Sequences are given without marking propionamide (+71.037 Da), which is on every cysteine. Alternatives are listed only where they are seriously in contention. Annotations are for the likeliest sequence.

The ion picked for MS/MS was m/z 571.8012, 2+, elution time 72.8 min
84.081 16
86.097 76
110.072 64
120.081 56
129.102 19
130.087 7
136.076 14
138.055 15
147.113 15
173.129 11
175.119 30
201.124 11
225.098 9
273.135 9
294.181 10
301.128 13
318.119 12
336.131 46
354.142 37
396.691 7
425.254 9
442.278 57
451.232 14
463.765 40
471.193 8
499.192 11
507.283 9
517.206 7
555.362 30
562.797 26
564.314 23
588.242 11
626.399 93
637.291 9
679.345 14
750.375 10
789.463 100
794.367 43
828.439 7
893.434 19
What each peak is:
* 175.119 = y1
* 442.278 = y4
* 555.362 = y5
* 626.399 = y6
* 789.463 = y7
* 463.765 = y8++
* 507.283 = y9++
* 354.142 = b3
* 517.206 = b4
* 588.242 = b5
* 425.254 = y4-NH3
* 336.131 = b3-H2O
* 499.192 = b4-H2O
* 562.797 = precursor-H2O++
* 225.098 = internal-SH
* 273.135 = internal-HY-CO
* 301.128 = internal-HY
* 86.097 = L/I immonium
* 110.072 = H immonium
* 136.076 = Y immonium
First choice: ESHYALPLGR - 0.99
Modifications: none; Error: -0.1 ppm; Bonds covered: 7 of 9; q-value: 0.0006; Protein: Small ribosomal subunit protein eS8 (RPS8, P62241); Position in protein: 114-123; Residues whose order the peaks leave open: P7-G9

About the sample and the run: The biological source of the sample is Homo sapiens. The sample: material: anti-Flag immunoprecipitate from whole-cell lysate; extract: Flag affinity pull-down, SDS-PAGE gel bands. The protein sample was treated with trypsin for digestion. Note that the data were acquired on Q Exactive HF with HCD fragmentation.